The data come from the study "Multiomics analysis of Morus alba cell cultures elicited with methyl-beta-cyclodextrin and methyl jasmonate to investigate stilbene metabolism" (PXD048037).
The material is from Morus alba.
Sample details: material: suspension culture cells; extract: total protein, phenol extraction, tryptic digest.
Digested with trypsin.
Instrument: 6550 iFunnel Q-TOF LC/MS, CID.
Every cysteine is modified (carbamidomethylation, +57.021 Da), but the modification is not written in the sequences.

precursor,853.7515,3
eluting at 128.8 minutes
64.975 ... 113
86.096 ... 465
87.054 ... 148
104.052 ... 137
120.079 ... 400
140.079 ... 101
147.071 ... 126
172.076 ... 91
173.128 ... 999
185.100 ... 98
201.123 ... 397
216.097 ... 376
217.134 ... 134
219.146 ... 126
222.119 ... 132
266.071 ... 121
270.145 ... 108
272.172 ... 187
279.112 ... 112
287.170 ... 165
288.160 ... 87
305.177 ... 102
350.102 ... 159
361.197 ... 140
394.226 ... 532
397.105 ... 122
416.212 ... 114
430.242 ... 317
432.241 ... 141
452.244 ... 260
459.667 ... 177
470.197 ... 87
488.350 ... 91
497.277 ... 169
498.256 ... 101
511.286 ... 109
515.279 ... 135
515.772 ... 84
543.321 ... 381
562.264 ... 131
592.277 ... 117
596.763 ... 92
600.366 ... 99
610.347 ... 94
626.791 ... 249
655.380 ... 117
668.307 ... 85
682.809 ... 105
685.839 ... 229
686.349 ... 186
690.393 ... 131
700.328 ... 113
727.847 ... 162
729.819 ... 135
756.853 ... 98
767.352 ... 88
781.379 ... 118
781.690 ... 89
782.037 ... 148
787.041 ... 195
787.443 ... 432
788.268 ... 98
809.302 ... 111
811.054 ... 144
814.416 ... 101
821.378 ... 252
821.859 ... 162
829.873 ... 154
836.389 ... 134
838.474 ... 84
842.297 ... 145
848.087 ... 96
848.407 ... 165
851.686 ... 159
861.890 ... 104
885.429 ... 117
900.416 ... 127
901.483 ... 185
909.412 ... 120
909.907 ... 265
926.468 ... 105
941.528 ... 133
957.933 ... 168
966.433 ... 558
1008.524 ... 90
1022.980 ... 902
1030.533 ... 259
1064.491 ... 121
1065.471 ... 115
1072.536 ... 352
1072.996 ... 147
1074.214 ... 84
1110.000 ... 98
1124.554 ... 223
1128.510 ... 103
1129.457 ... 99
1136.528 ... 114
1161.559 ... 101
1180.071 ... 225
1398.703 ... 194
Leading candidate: SLSQVLNLMDQFMENPFLSAPR with a sodium ion in place of a proton (+21.982 Da); the site is not settled (0.90)
Protein match: SHSP domain-containing protein (L484_001270, W9T1J8)
Measured neutral mass: 2558.233 Da
Assigned peaks: 86.096 is L/I immonium | 87.054 is N immonium | 104.052 is M immonium | 120.079 is F immonium | 173.128 is a2 | 201.123 is b2 | 216.097 is SQ internal | 266.071 is D[Cation:Na]Q internal | 270.145 is b3-H2O | 272.172 is y2 | 288.160 is b3 | 394.226 is y7(2+) | 416.212 is b4 | 430.242 is y4 | 497.277 is b5-H2O | 498.256 is b5-NH3 | 515.279 is b5 | 515.772 is y9(2+) | 543.321 is y5 | 610.347 is b6-H2O | 690.393 is y6 | 787.041 is y20(3+) | 787.443 is y7 | 838.474 is b8-NH3 | 848.087 is parent-NH3(3+) | 900.416 is y15-H2O(2+) | 901.483 is y8 | 909.412 is y15(2+) | 957.933 is y16-NH3(2+) | 966.433 is y16(2+) | 1022.980 is y17(2+) | 1030.533 is y9 | 1072.536 is y18(2+) | 1136.528 is y19(2+) | 1161.559 is y10 | 1180.071 is y20(2+)